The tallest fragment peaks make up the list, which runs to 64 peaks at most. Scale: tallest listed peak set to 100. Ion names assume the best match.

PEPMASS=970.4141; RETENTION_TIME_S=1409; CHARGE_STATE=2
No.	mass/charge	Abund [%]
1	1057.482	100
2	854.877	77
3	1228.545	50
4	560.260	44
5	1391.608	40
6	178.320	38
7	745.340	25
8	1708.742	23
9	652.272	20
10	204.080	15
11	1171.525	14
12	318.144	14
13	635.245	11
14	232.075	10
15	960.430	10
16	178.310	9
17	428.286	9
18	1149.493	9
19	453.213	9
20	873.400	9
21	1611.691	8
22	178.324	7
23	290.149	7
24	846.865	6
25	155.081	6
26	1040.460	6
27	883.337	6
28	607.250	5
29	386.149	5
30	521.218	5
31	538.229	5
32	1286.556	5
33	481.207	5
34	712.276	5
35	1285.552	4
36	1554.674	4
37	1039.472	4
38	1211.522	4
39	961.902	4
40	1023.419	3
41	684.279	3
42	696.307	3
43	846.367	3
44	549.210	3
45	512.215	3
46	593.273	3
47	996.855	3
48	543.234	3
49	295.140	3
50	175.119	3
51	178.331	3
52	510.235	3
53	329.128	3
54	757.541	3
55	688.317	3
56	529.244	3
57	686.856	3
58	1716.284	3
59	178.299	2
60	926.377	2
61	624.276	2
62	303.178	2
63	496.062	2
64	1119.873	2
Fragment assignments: 155.081 (internal PG) | 175.119 (y1+) | 204.080 (a2+) | 232.075 (b2+) | 303.178 (y2+) | 318.144 (internal PGY) | 329.128 (b3+) | 386.149 (b4+) | 481.207 (internal PGYY) | 521.218 (a5+) | 529.244 (y9++) | 538.229 (internal PGYYG) | 543.234 (y4-NH3+) | 549.210 (b5+) | 560.260 (y4+) | 652.272 (internal PGYYGN) | 684.279 (a6+) | 688.317 (y5+) | 696.307 (y12++) | 712.276 (b6+) | 745.340 (y6+) | 846.367 (y15-NH3++) | 846.865 (y15-NH3++ 13C) | 854.877 (y15++) | 873.400 (y7+) | 883.337 (b8+) | 960.430 (y8+) | 961.902 (p-NH3++) | 1039.472 (y9-H2O+) | 1040.460 (y9-NH3+) | 1057.482 (y9+) | 1171.525 (y10+) | 1211.522 (y11-NH3+) | 1228.545 (y11+) | 1391.608 (y12+) | 1554.674 (y13+) | 1611.691 (y14+) | 1708.742 (y15+)
Sequence: C(cam)APGYYGNPSQGQPC(cam)QR
Reliability: 0.99
Mods: carbamidomethylation on C1 and carbamidomethylation on C15
Monoisotopic mass: 1938.8101 Da
Share of listed intensity explained: 78%
Backbone bonds with an ion: 14 of 16
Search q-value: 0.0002
From protein: Basement membrane-specific heparan sulfate proteoglycan core protein (HSPG2, P98160)
Position in protein: 1249-1265
Residues whose order the peaks leave open: C1-A2, P14-C15

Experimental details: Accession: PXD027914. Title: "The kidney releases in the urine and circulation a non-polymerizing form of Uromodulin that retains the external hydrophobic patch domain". This sample is of Homo sapiens origin. Experimental condition: method: Orbitrap Fusion Lumos, trypsin digest, EThcD. Protease used: trypsin. Precursor fragmentation: HCD.